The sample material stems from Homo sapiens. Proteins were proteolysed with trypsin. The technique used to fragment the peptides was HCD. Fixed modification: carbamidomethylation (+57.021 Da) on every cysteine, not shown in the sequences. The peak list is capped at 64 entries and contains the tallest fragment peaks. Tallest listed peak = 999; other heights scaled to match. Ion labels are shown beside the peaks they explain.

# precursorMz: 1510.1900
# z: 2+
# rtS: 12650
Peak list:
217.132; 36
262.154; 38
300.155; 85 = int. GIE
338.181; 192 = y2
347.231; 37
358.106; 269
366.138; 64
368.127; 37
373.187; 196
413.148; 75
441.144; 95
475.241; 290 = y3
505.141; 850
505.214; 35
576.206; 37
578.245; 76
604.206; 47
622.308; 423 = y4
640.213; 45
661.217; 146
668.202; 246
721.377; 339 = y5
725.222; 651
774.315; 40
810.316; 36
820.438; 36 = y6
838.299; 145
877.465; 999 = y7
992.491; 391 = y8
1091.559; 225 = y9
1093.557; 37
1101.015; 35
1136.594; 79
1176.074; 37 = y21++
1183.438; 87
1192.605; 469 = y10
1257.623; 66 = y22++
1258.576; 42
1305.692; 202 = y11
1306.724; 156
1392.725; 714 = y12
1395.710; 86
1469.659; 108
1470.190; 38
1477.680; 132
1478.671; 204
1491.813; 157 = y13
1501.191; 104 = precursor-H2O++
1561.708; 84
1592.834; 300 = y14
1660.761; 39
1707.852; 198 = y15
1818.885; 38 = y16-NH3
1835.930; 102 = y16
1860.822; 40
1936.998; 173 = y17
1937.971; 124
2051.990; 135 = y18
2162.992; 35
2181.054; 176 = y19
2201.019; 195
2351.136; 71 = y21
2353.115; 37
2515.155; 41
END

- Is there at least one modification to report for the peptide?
  Modifications to report: none.

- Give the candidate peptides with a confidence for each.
  CDVMYGIEDTQDTVSLTVDGVVFHYR
Assignment confidence: 99%
Other candidates: none close

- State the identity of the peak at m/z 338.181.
  The peak at m/z 338.181 belongs to y2, i.e. the last 2 residues (YR), charge 1+.

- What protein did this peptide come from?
  Versican core protein (VCAN, P13611), residues 130 to 155.

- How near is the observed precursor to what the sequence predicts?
  The error is -2.8 ppm relative to the theoretical m/z of 1510.1942.